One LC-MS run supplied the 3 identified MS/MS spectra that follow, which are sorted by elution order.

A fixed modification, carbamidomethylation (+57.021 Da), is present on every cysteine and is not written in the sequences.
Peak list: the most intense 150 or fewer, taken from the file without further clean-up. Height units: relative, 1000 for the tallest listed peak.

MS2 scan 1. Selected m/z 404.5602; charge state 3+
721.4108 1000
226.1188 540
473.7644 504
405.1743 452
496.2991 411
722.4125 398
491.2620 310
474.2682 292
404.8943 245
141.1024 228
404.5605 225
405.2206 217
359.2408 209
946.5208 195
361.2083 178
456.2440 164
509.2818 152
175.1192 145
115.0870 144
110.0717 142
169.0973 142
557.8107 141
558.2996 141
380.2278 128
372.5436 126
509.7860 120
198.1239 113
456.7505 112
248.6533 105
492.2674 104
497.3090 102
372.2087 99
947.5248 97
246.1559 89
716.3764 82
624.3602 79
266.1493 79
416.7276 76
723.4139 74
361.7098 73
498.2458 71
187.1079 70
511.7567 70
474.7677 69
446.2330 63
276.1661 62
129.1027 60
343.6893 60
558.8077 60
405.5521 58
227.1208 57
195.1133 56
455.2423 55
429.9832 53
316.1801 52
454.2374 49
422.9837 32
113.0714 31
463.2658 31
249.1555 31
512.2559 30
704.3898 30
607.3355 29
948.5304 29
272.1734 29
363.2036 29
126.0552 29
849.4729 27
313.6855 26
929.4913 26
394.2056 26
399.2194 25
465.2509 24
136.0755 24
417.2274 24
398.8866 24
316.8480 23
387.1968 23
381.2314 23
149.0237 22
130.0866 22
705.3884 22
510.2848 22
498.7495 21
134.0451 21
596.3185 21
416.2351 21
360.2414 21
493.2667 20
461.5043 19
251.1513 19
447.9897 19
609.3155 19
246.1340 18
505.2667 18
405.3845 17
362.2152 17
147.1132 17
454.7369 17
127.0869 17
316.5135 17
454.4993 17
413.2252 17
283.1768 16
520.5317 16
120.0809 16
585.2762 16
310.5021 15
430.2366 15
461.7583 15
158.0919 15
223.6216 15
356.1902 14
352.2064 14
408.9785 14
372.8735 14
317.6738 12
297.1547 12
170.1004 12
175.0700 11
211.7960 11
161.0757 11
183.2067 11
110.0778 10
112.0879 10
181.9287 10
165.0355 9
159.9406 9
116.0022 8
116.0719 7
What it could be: {"PPAPQPQHLAR": 0.99}
Ions assigned:
  110.0717 immonium H
  112.0879 immonium R-NH3
  141.1024 int(PA-CO)
  158.0919 y1-NH3
  169.0973 int(PA)
  170.1004 int(PA) iso1
  175.1192 y1
  195.1133 b2
  198.1239 int(PQ-CO)
  226.1188 int(PQ)
  227.1208 int(PQ) iso1
  246.1559 y2
  248.6533 y4++
  249.1555 y4++ iso1
  251.1513 int(HL)
  266.1493 b3
  297.1547 int(APQ)
  316.1801 y8+++
  316.5135 y8+++ iso1
  359.2408 y3
  360.2414 y3 iso1
  361.2083 y6++
  361.7098 y6++ iso1
  362.2152 y6++ iso2
  363.2036 b4
  372.2087 y10+++
  372.5436 y10+++ iso1
  394.2056 int(PAPQ)
  398.8866 prec-NH3+++
  399.2194 prec-NH3+++ iso1
  404.5605 prec+++
  404.8943 prec+++ iso1
  416.7276 y7-NH3++
  417.2274 y7-NH3++ iso1
  463.2658 a5
  465.2509 y8-NH3++
  473.7644 y8++
  474.2682 y8++ iso1
  474.7677 y8++ iso2
  491.2620 b5
  492.2674 b5 iso1
  493.2667 b5 iso2
  496.2991 y4
  509.2818 y9++
  509.7860 y9++ iso1
  510.2848 y9++ iso2
  557.8107 y10++
  607.3355 y5-NH3
  624.3602 y5
  704.3898 y6-NH3
  705.3884 y6-NH3 iso1
  716.3764 b7
  721.4108 y6
  722.4125 y6 iso1
  723.4139 y6 iso2
  849.4729 y7
  929.4913 y8-NH3
  946.5208 y8
  947.5248 y8 iso1
  948.5304 y8 iso2

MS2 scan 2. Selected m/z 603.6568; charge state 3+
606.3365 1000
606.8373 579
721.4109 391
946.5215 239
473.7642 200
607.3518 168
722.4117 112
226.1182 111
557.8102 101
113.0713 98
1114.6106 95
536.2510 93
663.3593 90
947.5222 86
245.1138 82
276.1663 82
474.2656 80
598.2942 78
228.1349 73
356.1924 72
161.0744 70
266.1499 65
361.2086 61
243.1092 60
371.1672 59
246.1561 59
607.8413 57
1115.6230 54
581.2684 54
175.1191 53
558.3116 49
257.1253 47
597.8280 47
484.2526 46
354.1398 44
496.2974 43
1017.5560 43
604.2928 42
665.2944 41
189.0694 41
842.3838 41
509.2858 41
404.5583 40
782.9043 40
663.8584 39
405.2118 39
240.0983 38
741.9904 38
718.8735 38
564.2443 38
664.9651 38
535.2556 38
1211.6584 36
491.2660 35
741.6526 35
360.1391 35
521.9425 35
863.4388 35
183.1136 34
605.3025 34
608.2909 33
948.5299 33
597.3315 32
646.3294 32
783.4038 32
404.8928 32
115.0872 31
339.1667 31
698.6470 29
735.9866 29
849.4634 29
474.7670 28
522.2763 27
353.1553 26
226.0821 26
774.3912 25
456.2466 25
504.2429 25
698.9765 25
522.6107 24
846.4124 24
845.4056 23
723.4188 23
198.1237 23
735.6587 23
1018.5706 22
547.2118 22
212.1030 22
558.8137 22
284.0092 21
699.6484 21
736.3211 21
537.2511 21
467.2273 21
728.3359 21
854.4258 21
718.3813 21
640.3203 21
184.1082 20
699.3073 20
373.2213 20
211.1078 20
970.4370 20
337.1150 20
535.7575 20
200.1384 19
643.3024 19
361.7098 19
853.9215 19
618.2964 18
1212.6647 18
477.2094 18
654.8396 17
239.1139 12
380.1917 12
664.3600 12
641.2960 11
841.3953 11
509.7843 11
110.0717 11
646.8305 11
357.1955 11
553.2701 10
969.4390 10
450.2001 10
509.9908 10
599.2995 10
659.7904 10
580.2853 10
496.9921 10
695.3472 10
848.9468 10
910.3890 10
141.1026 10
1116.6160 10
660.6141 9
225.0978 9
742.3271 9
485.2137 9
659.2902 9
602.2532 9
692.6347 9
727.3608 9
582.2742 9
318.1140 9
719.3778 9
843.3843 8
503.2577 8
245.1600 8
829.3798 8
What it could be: {"LNQQNPPAPQPQHLAR": 0.99}
Ions assigned:
  110.0717 immonium H
  175.1191 y1
  184.1082 int(NP-CO)
  198.1237 int(PQ-CO)
  200.1384 a2
  211.1078 b2-NH3
  212.1030 int(NP)
  226.1182 int(PQ)
  228.1349 b2
  243.1092 int(NQ)
  246.1561 y2
  257.1253 int(QQ)
  266.1499 int(PPA)
  339.1667 b3-NH3
  356.1924 b3
  357.1955 b3 iso1
  361.2086 y6++
  361.7098 y6++ iso1
  371.1672 int(NQQ)
  380.1917 int(NPPA)
  467.2273 b4-NH3
  473.7642 y8++
  474.2656 y8++ iso1
  474.7670 y8++ iso2
  484.2526 b4
  485.2137 int(NQQN)
  496.2974 y4
  509.2858 y9++
  509.7843 y9++ iso1
  557.8102 y10++
  558.3116 y10++ iso1
  558.8137 y10++ iso2
  580.2853 b5-H2O
  581.2684 b5-NH3
  582.2742 b5-NH3 iso1
  597.8280 y11-NH3++
  598.2942 b5
  599.2995 b5 iso1
  606.3365 y11++
  606.8373 y11++ iso1
  654.8396 y12-NH3++
  663.3593 y12++
  663.8584 y12++ iso1
  664.3600 y12++ iso2
  695.3472 b6
  718.8735 y13-NH3++
  719.3778 y13-NH3++ iso1
  721.4109 y6
  722.4117 y6 iso1
  723.4188 y6 iso2
  774.3912 b7-H2O
  782.9043 y14-NH3++
  783.4038 y14-NH3++ iso1
  846.4124 b8-NH3
  849.4634 y7
  863.4388 b8
  946.5215 y8
  947.5222 y8 iso1
  948.5299 y8 iso2
  1017.5560 y9
  1114.6106 y10
  1115.6230 y10 iso1
  1211.6584 y11
  1212.6647 y11 iso1

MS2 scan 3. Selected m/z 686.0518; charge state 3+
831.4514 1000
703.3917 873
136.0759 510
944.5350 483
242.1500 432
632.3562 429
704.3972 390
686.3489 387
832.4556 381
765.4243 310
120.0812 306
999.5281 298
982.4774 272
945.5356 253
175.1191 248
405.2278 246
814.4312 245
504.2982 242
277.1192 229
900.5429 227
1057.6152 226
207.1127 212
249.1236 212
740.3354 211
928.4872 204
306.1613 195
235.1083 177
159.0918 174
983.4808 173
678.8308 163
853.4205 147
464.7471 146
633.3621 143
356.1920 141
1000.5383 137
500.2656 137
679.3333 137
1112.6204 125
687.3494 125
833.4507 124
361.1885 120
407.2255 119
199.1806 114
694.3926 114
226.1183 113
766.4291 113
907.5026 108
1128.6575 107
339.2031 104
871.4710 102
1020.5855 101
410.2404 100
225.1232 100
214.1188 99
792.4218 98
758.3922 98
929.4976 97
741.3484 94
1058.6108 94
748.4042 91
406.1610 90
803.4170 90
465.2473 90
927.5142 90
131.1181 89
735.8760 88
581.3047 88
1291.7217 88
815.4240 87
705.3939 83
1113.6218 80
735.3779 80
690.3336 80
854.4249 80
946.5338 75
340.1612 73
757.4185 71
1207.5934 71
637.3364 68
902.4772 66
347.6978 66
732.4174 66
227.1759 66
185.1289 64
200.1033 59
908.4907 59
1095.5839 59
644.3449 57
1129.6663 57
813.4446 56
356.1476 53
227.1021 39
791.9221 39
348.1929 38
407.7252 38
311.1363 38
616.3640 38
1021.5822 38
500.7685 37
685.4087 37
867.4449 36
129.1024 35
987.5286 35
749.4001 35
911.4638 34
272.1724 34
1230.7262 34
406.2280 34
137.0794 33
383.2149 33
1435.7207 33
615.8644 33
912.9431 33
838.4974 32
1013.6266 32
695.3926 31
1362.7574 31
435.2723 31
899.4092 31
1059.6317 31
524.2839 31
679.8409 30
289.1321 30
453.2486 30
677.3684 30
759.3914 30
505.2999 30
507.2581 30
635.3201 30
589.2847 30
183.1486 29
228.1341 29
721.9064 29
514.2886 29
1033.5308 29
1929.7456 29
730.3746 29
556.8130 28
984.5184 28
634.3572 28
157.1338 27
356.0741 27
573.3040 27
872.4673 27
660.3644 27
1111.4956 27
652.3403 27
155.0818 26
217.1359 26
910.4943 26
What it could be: {"LQNPQLAYALLQAQVVMR": 0.99}
Ions assigned:
  136.0759 immonium Y
  137.0794 immonium Y iso1
  157.1338 int(LA-CO)
  175.1191 y1
  185.1289 int(LA)
  199.1806 int(LL-CO)
  200.1033 int(QA)
  207.1127 int(AY-CO)
  225.1232 b2-NH3
  226.1183 int(PQ)
  227.1759 int(LL)
  228.1341 int(QV)
  235.1083 int(AY)
  242.1500 b2
  289.1321 y2-NH3
  306.1613 y2
  339.2031 int(PQL)
  340.1612 int(QNP)
  348.1929 int(LAY)
  356.1920 b3
  405.2278 y3
  406.2280 y3 iso1
  410.2404 int(PQLA)
  453.2486 b4
  504.2982 y4
  505.2999 y4 iso1
  573.3040 int(PQLAY)
  581.3047 b5
  632.3562 y5
  633.3621 y5 iso1
  644.3449 int(PQLAYA)
  677.3684 b6-NH3
  694.3926 b6
  695.3926 b6 iso1
  703.3917 y6
  704.3972 y6 iso1
  748.4042 b7-NH3
  765.4243 b7
  766.4291 b7 iso1
  814.4312 y7-NH3
  831.4514 y7
  832.4556 y7 iso1
  911.4638 b8-NH3
  927.5142 y8-NH3
  928.4872 b8
  929.4976 b8 iso1
  944.5350 y8
  945.5356 y8 iso1
  946.5338 y8 iso2
  999.5281 b9
  1000.5383 b9 iso1
  1057.6152 y9
  1058.6108 y9 iso1
  1095.5839 b10-NH3
  1112.6204 b10
  1113.6218 b10 iso1
  1128.6575 y10
  1129.6663 y10 iso1
  1291.7217 y11
  1362.7574 y12

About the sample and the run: Derived from Homo sapiens. Tandem mass spectra were obtained by HCD.